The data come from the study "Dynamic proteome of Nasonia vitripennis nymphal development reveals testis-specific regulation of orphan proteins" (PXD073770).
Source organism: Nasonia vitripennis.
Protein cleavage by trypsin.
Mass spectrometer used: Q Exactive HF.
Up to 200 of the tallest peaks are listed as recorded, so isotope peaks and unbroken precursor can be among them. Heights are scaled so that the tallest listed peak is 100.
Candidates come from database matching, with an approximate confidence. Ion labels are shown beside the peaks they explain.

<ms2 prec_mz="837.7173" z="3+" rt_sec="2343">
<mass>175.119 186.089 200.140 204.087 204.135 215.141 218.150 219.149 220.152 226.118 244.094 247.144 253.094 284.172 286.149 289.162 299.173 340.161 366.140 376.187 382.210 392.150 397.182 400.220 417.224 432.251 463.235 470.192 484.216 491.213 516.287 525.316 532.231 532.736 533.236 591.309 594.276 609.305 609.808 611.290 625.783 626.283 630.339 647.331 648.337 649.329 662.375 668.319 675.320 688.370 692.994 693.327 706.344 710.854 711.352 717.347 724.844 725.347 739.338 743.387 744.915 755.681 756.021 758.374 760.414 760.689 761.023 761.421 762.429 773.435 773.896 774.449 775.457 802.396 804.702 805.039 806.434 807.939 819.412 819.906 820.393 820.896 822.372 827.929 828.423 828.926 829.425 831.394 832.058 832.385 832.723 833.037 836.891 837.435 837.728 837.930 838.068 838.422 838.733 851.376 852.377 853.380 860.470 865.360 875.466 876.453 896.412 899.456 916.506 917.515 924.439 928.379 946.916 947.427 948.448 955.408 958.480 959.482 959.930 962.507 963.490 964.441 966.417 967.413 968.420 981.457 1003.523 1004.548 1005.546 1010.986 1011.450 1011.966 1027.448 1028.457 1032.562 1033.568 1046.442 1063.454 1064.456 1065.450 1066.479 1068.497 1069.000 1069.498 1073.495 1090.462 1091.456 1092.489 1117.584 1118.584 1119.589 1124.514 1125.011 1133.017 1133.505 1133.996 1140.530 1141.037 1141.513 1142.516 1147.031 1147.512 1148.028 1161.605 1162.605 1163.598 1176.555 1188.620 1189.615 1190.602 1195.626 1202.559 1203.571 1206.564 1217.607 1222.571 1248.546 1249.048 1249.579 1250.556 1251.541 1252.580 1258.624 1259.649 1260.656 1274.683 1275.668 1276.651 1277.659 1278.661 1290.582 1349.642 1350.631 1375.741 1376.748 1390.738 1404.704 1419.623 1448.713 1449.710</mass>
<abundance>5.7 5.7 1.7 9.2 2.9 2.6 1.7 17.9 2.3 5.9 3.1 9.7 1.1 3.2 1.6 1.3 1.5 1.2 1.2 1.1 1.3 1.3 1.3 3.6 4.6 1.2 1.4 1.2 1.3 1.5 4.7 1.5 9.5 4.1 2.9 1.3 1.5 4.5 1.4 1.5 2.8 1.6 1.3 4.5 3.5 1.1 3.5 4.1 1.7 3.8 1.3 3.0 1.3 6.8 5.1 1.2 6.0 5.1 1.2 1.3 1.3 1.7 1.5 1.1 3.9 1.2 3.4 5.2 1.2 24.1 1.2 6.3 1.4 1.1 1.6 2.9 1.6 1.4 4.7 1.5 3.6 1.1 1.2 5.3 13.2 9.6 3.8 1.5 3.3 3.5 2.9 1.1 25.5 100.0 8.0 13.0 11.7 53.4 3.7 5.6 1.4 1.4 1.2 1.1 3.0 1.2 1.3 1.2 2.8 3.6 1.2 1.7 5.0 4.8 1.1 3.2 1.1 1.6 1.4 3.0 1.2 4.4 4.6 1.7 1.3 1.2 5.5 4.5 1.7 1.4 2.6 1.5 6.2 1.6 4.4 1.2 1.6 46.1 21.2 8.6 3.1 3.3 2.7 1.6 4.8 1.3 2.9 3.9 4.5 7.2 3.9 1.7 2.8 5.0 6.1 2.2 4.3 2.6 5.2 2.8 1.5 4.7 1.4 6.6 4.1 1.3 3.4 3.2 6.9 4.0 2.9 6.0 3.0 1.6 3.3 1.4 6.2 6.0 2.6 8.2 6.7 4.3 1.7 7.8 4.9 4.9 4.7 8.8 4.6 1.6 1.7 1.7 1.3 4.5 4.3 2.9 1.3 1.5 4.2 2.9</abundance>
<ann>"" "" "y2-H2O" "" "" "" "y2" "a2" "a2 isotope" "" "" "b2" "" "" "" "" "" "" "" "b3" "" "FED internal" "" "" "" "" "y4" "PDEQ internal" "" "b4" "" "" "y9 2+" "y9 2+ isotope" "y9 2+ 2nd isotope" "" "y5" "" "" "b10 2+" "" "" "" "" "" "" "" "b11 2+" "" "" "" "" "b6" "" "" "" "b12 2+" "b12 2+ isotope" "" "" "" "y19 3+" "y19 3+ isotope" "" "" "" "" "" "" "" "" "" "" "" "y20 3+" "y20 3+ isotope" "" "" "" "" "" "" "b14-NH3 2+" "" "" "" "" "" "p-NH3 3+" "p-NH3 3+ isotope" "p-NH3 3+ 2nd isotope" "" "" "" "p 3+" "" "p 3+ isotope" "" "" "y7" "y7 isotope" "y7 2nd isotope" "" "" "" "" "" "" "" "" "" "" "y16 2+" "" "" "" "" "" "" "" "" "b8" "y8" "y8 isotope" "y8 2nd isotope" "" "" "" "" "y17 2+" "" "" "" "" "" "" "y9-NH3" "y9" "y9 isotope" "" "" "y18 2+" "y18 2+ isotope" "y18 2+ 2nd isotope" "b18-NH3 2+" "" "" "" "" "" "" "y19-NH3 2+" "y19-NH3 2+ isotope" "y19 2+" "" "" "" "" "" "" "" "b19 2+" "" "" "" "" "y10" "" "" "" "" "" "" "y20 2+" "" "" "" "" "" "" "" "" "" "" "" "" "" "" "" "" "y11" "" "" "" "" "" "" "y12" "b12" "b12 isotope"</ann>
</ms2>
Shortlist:
#1 VFEDKSEEKENLPDEQMNMAK, probability 0.99
Modifications: none
Elemental formula: C105H167N27O40S2
Calculated mass: 2510.1305 Da
Source protein: Renin receptor (A0A7M7IWS2)
Location: 293-313
Protein's organism: Nasonia vitripennis